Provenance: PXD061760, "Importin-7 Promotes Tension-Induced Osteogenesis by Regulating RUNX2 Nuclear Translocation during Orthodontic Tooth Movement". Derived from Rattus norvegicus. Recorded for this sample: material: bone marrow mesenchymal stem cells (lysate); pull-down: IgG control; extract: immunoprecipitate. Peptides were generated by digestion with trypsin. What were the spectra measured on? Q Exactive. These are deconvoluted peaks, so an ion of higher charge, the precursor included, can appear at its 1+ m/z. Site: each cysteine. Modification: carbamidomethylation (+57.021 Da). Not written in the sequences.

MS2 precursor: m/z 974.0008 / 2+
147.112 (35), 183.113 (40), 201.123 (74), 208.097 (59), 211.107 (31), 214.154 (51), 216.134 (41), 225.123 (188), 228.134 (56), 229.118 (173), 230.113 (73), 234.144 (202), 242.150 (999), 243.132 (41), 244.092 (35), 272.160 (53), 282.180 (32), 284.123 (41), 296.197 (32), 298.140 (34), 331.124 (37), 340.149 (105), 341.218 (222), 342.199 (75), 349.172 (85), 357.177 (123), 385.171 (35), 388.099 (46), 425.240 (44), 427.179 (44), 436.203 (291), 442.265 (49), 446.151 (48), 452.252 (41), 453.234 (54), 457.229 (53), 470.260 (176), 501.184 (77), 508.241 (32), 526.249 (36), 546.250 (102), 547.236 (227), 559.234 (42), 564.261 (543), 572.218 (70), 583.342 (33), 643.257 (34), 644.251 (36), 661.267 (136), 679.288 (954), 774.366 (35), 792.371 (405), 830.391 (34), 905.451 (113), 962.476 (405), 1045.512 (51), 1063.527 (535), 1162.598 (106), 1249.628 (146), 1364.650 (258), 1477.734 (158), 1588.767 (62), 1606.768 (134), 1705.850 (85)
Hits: {"LQVELDSVTGLLN(+0.98)QSDSK": "secure, 99%"}
Modified residues: deamidation on N13 | Molecular formula: C82H139N21O33 | Mass error: +1.4 ppm | Explained intensity: 88% | Backbone bonds with an ion: 16 of 17 | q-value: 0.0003 | Source protein: Myosin-9 (Myh9, Q62812) | Position in protein: 1278-1295 | Taxon: Rattus norvegicus | Measured neutral mass: 1945.987 Da | Order taken from the database: L1-Q2
Fragment ions: b2 at 242.150, y6 at 679.288, y5 at 564.261, y10 at 1063.527, y7 at 792.371, y9 at 962.476, y4 at 436.203, y13 at 1364.650, y5-NH3 at 547.236, b3 at 341.218, y2 at 234.144, b2-NH3 at 225.123, b4 at 470.260, internal-VE at 229.118, y14 at 1477.734, y12 at 1249.628, y15 at 1606.768, internal-QVE at 357.177, y8 at 905.451, y11 at 1162.598, y5-H2O at 546.250, y3 at 349.172, y16 at 1705.850, internal-VEL at 342.199, internal-VT at 201.123, y15-H2O at 1588.767, internal-QV at 228.134, b4-NH3 at 453.234, internal-VELD at 457.229, internal-TGL at 272.160, y10-H2O at 1045.512, a2 at 214.154, a4 at 442.265, internal-N(+0.98)QSD at 446.151, internal-EL at 243.132, b4-H2O at 452.252, y2-H2O at 216.134, internal-VT-H2O at 183.113, internal-N(+0.98)QS at 331.124, y1 at 147.112, y7-H2O at 774.366, internal-N(+0.98)Q at 244.092, b5 at 583.342, internal-VE-H2O at 211.107